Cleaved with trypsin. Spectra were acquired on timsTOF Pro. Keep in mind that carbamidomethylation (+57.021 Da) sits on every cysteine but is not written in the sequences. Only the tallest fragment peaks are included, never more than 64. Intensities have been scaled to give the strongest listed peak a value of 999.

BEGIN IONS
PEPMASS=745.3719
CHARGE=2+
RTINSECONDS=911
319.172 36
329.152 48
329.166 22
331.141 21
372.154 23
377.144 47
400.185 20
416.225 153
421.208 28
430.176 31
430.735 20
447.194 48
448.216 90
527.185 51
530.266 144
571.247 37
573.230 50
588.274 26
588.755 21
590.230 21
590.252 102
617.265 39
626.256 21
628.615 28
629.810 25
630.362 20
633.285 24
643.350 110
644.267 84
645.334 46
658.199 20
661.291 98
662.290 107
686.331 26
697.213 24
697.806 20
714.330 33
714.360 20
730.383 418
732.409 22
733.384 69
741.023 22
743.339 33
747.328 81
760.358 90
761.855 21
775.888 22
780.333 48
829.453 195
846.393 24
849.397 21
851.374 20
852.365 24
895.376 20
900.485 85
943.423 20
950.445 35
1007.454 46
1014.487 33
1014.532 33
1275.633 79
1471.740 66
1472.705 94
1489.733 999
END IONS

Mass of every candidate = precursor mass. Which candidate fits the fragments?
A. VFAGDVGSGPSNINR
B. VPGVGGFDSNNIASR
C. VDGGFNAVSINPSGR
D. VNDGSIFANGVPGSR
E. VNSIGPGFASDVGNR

C. Tally of matched b and y ions: 0 for A, 0 for B, 12 for C, 3 for D and 0 for E.

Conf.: 99%
Peak labels: 1489.733 p | 730.383 y7 | 829.453 y8 | 416.225 y4 | 530.266 y5 | 643.350 y6 | 590.252 b6 | 661.291 b7 | 760.358 b8 | 900.485 y9 | 644.267 b7-NH3 | 1275.633 y13 | 573.230 b6-NH3 | 377.144 int(DGGF) | 319.172 y3 | 743.339 b8-NH3 | 1014.532 y10 | 629.810 y13-NH3^2+